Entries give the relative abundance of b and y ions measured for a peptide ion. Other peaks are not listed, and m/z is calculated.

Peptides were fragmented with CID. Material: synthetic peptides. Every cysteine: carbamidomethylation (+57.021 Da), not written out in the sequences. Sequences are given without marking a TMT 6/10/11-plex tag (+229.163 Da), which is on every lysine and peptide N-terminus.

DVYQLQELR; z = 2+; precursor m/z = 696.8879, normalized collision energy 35
• (273.1557,9%) [y4 2+]
• (288.2030,62%) [y2]
• (345.1971,52%) [b1]
• (417.2456,6%) [y3]
• (444.2656,30%) [b2]
• (545.3042,10%) [y4]
• (607.3289,30%) [b3]
• (658.3882,17%) [y5]
• (735.3875,71%) [b4]
• (786.4468,16%) [y6]
• (848.4716,44%) [b5]
• (949.5101,49%) [y7]
• (976.5301,38%) [b6]
• (1048.5786,54%) [y8]
• (1105.5728,100%) [b7]
• (1218.6567,22%) [b8]

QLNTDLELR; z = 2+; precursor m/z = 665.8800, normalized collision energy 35
• (288.2030,51%) [y2]
• (358.2288,12%) [b1]
• (417.2456,2%) [y3]
• (471.3128,6%) [b2]
• (530.3297,78%) [y4]
• (585.3558,6%) [b3]
• (645.3566,5%) [y5]
• (686.4034,4%) [b4]
• (746.4043,3%) [y6]
• (801.4304,100%) [b5]
• (860.4472,8%) [y7]
• (914.5145,10%) [b6]
• (973.5313,17%) [y8]
• (1043.5570,74%) [b7]
• (1156.6411,12%) [b8]

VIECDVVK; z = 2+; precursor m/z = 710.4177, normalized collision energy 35
• (329.2386,36%) [b1]
• (376.2757,42%) [y1]
• (442.3227,24%) [b2]
• (475.3441,25%) [y2]
• (489.7600,3%) [y6 2+]
• (571.3653,37%) [b3]
• (574.4125,86%) [y3]
• (689.4395,13%) [y4]
• (731.3959,6%) [b4]
• (846.4229,100%) [b5]
• (849.4702,37%) [y5]
• (945.4913,27%) [b6]
• (978.5128,36%) [y6]
• (1044.5597,33%) [b7]
• (1091.5968,59%) [y7]

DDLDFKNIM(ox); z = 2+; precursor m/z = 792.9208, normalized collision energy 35
• (345.1971,11%) [b1]
• (460.2241,32%) [b2]
• (596.8344,16%) [b6 2+]
• (653.8558,53%) [b7 2+]
• (688.3351,68%) [b4]
• (710.3978,100%) [b8 2+]
• (835.4035,5%) [b5]
• (897.5065,32%) [y5]
• (1125.6176,11%) [y7]

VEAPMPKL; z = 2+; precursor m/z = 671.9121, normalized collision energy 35
• (329.2386,26%) [b1]
• (458.2812,87%) [b2]
• (489.3598,3%) [y2]
• (529.3184,65%) [b3]
• (586.4125,83%) [y3]
• (606.3647,36%) [b7 2+]
• (626.3711,8%) [b4]
• (717.4531,8%) [y4]
• (757.4116,35%) [b5]
• (814.5058,100%) [y5]
• (885.5429,48%) [y6]
• (1014.5855,36%) [y7]

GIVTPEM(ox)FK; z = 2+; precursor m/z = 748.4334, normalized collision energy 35
• (287.1917,16%) [b1]
• (376.2757,17%) [y1]
• (400.2757,56%) [b2]
• (448.7411,3%) [y5 2+]
• (499.3441,65%) [b3]
• (523.3442,14%) [y2]
• (548.7991,1%) [y7 2+]
• (600.3918,100%) [b4]
• (605.3412,2%) [y8 2+]
• (670.3796,17%) [y3]
• (697.4446,9%) [b5]
• (799.4221,6%) [y4]
• (826.4872,29%) [b6]
• (896.4749,74%) [y5]
• (973.5226,6%) [b7]
• (997.5226,41%) [y6]
• (1096.5909,33%) [y7]
• (1120.5909,7%) [b8]
• (1209.6750,5%) [y8]

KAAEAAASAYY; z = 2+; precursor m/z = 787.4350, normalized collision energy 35
• (345.1445,6%) [y2]
• (416.1816,3%) [y3]
• (465.2946,17%) [b5 2+]
• (500.8132,38%) [b6 2+]
• (536.3318,35%) [b7 2+]
• (579.8478,48%) [b8 2+]
• (587.4281,3%) [b1]
• (615.3663,100%) [b9 2+]
• (658.4652,2%) [b2]
• (696.8980,83%) [b10 2+]
• (729.5023,3%) [b3]
• (858.5449,6%) [b4]
• (929.5820,6%) [b5]
• (1000.6191,9%) [b6]
• (1071.6562,9%) [b7]
• (1158.6884,4%) [b8]
• (1229.7255,6%) [b9]

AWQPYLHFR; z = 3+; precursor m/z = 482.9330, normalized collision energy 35
• (175.1190,4%) [y1]
• (230.1268,20%) [y3 2+]
• (286.6688,9%) [y4 2+]
• (301.2073,7%) [b1]
• (322.1874,14%) [y2]
• (368.2005,3%) [y5 2+]
• (416.7269,94%) [y6 2+]
• (459.2463,64%) [y3]
• (487.2866,14%) [b2]
• (563.3058,10%) [b7 2+]
• (572.3303,71%) [y4]
• (573.7958,23%) [y8 2+]
• (615.3452,100%) [b3]
• (636.8400,6%) [b8 2+]
• (735.3937,17%) [y5]
• (832.4464,51%) [y6]
• (875.4613,11%) [b5]
• (988.5453,4%) [b6]

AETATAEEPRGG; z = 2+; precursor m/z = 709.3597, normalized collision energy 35
• (289.1619,2%) [y3]
• (301.2073,10%) [b1]
• (386.2146,86%) [y4]
• (430.2499,13%) [b2]
• (515.2573,17%) [y5]
• (531.2976,6%) [b3]
• (602.3347,12%) [b4]
• (643.3329,21%) [b10 2+]
• (644.2998,16%) [y6]
• (671.8436,7%) [b11 2+]
• (703.3824,1%) [b5]
• (715.3369,2%) [y7]
• (774.4195,14%) [b6]
• (816.3846,9%) [y8]
• (887.4218,6%) [y9]
• (903.4621,46%) [b7]
• (988.4694,19%) [y10]
• (1032.5046,100%) [b8]
• (1117.5120,20%) [y11]
• (1129.5575,2%) [b9]